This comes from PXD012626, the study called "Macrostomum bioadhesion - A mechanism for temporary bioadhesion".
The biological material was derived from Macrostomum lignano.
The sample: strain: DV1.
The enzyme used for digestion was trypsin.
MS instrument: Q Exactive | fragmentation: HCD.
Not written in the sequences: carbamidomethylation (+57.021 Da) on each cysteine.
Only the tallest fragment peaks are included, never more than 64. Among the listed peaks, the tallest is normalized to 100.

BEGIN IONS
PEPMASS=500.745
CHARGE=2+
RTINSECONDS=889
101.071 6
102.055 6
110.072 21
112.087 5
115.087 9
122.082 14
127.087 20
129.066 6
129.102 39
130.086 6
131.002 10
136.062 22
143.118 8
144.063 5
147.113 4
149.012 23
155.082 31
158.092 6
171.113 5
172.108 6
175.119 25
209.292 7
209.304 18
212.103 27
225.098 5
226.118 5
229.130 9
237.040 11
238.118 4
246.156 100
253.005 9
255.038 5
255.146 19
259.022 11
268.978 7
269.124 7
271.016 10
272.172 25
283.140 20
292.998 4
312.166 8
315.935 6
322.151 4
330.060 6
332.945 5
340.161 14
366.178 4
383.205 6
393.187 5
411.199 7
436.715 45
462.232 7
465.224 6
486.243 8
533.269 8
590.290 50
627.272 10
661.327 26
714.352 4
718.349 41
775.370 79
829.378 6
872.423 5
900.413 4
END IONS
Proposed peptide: AGPGGAGATDAR (0.99)
Modifications: none; From protein: Plectin/eS10 N-terminal domain-containing protein (BOX15_Mlig022851g5, A0A267EKI7); Species: Macrostomum lignano; Neutral mass: 999.475 Da; Residues whose order the peaks leave open: T9-D10
Annotation: {"246.16": "y2+", "775.37": "y9+", "590.29": "y6+", "436.72": "y10++", "718.35": "y8+", "155.08": "internal GP", "212.10": "internal GPG", "661.33": "y7+", "175.12": "y1+", "127.09": "internal GP-CO", "283.14": "b4+", "255.15": "a4+", "340.16": "b5+", "229.13": "y2-NH3+", "312.17": "a5+", "533.27": "y5+", "269.12": "internal GPGG", "411.20": "b6+", "462.23": "y4+", "158.09": "y1-NH3+", "101.07": "a2+", "129.07": "b2+", "465.22": "y11++", "383.21": "a6+", "226.12": "b3+", "112.09": "Imm-R-NH3", "393.19": "b6-H2O+", "872.42": "y10+", "322.15": "b5-H2O+"}